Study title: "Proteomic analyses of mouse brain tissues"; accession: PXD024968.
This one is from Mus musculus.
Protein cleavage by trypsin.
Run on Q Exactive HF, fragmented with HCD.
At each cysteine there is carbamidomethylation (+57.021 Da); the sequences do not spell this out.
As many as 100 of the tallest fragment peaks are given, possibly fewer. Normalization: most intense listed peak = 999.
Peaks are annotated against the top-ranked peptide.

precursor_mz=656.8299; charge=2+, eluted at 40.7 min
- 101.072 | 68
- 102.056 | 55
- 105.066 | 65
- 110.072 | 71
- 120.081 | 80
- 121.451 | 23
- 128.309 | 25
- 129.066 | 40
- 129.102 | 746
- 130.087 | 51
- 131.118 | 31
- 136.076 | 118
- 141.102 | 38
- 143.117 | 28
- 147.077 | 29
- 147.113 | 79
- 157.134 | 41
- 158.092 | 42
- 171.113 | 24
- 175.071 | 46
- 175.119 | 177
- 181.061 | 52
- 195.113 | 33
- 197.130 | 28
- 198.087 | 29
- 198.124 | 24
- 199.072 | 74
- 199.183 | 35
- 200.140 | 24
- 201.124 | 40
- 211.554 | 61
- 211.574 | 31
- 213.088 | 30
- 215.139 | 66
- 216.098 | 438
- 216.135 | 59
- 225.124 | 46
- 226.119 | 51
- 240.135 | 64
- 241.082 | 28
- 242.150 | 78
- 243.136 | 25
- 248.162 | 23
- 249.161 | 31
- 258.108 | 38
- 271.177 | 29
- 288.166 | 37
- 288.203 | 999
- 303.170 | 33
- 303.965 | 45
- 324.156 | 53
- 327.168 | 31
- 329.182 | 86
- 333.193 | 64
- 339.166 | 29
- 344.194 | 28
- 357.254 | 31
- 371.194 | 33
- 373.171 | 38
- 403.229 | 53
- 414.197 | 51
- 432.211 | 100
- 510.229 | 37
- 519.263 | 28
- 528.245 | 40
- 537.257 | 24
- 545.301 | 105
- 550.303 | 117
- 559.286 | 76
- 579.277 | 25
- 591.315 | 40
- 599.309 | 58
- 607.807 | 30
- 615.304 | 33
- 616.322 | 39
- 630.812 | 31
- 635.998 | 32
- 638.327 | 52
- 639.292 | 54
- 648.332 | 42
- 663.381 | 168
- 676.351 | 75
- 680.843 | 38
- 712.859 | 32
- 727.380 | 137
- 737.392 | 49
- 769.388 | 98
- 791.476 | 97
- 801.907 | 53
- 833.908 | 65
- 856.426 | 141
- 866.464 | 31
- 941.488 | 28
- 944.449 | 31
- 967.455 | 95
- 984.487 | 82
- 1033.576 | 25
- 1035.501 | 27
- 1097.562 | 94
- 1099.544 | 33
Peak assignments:
147.113,y1
333.193,y2
559.286,y4
727.380,y6
856.426,y7
984.487,y8
1097.562,y9
216.098,b2
329.182,b3
129.102,y1-H2O
130.087,y1-NH3
638.327,y5-H2O
967.455,y8-NH3
198.087,b2-H2O
199.072,b2-NH3
324.156,PPE internal
371.194,LQE internal
101.072,imm(Q)
102.056,imm(E)
Shortlist:
1. SQLQEAPPEWK | 0.99
Modifications: none
Elemental formula: C59H89N15O19
Error: -0.5 ppm
Backbone bonds with an ion: 7 of 10
Source protein: Fibrinogen alpha chain (Fga, E9PV24)
Protein positions: 240-250
Organism: Mus musculus
Observed mass: 1311.645 Da